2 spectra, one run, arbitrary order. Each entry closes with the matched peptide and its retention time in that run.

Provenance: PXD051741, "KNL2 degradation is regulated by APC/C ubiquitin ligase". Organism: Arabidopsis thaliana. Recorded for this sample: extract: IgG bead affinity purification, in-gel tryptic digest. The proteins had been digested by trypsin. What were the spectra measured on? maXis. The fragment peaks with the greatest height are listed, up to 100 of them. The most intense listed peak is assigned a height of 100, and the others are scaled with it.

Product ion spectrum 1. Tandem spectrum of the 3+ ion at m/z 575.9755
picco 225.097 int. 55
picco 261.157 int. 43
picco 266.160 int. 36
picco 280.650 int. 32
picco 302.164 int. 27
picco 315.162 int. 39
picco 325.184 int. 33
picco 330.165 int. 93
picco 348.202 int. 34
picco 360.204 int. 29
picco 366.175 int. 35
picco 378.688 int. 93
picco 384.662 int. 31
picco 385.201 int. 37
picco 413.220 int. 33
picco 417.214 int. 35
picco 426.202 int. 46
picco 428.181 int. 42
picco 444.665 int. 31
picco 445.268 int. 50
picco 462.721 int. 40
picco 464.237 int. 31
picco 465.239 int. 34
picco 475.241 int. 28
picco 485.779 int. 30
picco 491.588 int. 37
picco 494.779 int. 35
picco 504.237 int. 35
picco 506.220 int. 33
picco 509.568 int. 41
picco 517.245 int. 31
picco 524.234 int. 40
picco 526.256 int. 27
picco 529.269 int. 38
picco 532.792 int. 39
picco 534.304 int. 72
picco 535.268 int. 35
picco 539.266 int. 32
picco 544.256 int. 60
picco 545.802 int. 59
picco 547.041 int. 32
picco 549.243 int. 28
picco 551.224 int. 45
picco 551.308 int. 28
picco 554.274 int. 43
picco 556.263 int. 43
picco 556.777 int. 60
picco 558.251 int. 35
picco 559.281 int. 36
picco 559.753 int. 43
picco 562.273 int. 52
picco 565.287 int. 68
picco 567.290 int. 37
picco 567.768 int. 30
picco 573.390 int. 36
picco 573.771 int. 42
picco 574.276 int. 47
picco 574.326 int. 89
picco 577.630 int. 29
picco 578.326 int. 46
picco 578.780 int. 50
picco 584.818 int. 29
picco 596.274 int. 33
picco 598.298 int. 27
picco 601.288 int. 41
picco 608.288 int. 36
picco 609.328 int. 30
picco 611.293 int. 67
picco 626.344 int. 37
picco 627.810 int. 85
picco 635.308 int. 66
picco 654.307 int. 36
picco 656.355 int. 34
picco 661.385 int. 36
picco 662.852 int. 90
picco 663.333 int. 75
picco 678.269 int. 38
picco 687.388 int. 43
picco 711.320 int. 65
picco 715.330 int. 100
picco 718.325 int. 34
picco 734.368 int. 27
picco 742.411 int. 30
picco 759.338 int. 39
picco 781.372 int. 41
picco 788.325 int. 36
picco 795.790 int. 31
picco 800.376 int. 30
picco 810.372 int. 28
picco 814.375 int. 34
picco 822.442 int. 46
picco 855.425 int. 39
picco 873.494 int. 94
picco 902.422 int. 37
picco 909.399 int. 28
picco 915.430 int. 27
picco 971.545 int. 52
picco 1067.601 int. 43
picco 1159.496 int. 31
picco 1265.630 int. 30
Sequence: SHHLSPPPPIHLEHK
Match probability: 98%
Competing matches: n/a
Identified fragments: b2 at 225.097, y2-H2O at 266.160, b6 2+ at 330.165, b7 2+ at 378.688, y3 at 413.220, b4 at 475.241, y8 2+ at 485.779, y9 2+ at 534.304, b5-H2O at 544.256, b5 at 562.273, y11 2+ at 626.344, y13-H2O 2+ at 742.411, y7 at 873.494, y9 at 1067.601
Eluted at 21.6 min

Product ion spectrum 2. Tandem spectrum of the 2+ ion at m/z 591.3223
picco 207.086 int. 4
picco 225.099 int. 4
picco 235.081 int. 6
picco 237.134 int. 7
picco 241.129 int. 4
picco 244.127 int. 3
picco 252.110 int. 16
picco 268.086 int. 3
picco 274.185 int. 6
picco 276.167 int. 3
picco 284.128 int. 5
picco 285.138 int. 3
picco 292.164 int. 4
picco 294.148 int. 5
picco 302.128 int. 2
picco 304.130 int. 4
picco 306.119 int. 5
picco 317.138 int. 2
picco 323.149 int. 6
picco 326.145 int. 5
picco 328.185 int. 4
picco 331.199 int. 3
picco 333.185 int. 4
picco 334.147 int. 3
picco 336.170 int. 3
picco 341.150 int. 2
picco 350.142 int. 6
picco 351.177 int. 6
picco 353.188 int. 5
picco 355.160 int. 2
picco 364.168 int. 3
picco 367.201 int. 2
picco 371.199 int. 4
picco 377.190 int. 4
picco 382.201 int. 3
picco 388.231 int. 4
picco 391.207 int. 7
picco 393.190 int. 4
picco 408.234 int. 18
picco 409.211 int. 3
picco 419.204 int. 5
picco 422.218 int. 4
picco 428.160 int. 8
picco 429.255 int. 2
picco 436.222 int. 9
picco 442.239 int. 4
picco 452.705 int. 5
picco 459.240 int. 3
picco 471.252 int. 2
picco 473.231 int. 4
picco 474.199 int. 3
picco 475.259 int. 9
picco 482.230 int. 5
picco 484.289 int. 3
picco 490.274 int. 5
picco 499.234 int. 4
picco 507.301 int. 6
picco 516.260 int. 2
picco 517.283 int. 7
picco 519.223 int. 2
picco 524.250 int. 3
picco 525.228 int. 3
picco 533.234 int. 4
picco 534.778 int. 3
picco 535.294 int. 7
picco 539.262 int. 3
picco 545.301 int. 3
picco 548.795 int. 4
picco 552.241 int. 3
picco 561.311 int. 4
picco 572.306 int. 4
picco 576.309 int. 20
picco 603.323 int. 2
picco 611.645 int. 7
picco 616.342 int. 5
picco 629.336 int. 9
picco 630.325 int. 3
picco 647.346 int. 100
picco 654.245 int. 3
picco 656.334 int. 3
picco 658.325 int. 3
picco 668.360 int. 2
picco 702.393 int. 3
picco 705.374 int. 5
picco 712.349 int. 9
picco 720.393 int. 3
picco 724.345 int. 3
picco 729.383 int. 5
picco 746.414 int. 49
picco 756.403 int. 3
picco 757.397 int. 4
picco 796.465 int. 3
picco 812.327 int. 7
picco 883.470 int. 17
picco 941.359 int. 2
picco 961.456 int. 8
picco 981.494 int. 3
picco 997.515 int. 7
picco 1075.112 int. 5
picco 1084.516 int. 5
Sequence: LANHVATSNVR
Match probability: 99%
Competing matches: n/a
Identified fragments: HV internal at 237.134, y2 at 274.185, NHV internal at 351.177, y3-NH3 at 371.199, y3 at 388.231, a4 at 408.234, b4-NH3 at 419.204, b4 at 436.222, y8 2+ at 442.239, y4 at 475.259, a5 at 507.301, b5-H2O at 517.283, y10 2+ at 534.778, b5 at 535.294, y5 at 576.309, y6-H2O at 629.336, y6-NH3 at 630.325, y6 at 647.346, y7-NH3 at 729.383, y7 at 746.414, y8 at 883.470, y9 at 997.515
Eluted at 22.9 min